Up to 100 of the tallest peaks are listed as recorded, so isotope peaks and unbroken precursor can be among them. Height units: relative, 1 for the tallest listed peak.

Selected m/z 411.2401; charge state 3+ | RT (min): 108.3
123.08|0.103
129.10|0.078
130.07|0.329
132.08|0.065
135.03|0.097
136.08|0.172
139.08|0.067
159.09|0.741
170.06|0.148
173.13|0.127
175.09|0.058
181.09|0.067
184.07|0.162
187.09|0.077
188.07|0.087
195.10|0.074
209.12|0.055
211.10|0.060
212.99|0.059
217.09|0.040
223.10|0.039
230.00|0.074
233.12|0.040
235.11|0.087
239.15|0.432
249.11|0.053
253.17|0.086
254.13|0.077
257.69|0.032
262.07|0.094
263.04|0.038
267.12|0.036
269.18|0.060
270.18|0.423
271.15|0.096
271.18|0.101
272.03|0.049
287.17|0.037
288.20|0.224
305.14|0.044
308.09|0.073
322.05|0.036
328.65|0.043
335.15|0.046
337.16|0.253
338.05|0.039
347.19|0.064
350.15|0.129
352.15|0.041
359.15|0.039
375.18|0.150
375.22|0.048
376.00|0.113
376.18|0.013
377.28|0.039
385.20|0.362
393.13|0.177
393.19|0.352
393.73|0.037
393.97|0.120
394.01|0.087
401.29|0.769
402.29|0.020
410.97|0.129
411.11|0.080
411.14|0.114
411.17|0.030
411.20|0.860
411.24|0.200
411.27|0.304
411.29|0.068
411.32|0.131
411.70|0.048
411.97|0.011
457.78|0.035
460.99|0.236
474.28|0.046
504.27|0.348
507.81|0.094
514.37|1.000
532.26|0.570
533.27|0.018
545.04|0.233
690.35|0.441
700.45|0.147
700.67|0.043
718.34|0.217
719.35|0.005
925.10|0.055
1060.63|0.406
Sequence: NRNFWILRL 0.99
PTMs: none; Chemical formula: C58H90N18O12; Cleavages seen: 6 of 8; Observed mass: 1230.698 Da; Residues whose order the peaks leave open: N1-R2, R8-L9
Annotated peaks: Imm-W (159.09); b2-17 (254.13); y4(2+) (257.69); b2 (271.15); y2-17 (271.18); y2 (288.20); b3 (385.20); y3 (401.29); y3 M+1 (402.29); a4 (504.27); y4 (514.37); b4 (532.26); b4 M+1 (533.27); a5 (690.35); y5 (700.45); b5 (718.34); b5 M+1 (719.35)

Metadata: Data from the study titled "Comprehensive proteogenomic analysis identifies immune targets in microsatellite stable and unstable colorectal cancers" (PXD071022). Sample source (organism): Homo sapiens. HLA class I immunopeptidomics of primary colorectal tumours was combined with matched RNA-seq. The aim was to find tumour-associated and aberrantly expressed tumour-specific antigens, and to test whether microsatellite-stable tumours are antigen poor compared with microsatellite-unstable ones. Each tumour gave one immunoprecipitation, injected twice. Sample details: material: primary tumor tissue (colon); clinical group: colorectal adenocarcinoma; extract: HLA class I peptides (W6/32 immunoprecipitation). Peptides analyzed as is, no protease digest. The peptides were measured on Orbitrap Ascend.